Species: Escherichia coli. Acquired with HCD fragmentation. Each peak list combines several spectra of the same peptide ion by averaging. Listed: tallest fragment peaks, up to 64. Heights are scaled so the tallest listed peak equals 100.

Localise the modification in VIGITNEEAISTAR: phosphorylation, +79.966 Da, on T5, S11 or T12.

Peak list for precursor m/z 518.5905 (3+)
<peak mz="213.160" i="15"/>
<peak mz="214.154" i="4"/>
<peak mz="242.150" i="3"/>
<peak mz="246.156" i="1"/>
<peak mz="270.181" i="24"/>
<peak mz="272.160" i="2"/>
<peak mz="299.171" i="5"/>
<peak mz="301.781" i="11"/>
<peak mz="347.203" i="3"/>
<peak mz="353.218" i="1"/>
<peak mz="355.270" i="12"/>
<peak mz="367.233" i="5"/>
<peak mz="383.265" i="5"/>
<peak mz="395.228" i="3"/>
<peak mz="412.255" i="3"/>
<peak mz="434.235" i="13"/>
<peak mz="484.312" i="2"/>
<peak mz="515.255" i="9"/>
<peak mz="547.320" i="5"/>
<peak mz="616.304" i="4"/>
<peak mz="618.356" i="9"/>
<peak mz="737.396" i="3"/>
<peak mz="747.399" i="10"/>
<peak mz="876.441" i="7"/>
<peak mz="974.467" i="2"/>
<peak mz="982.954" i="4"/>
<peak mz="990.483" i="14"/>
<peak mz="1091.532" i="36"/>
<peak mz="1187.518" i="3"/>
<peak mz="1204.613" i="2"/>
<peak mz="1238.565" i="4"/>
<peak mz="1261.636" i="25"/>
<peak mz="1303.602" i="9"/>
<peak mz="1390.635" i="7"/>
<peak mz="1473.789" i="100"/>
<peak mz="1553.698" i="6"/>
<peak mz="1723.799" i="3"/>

The assignment to T5 agrees with y4 at 434.235, y7 at 747.399 and y9 at 990.483, while the assignment to S11 does not. Placement on T5 fits y4 at 434.235, y7 at 747.399 and y9 at 990.483; placement on T12 does not. The modification resides on T5; written in full, VIGIT[+79.9663]NEEAISTAR.

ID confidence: very strong
Annotated peaks: b3 (270.181), b2 (213.160), y9 (990.483), y4 (434.235), a4 (355.270), y7 (747.399), y6 (618.356), y8 (876.441), y5 (547.320), b4 (383.265), y3 (347.203), AIS internal (272.160), y2 (246.156)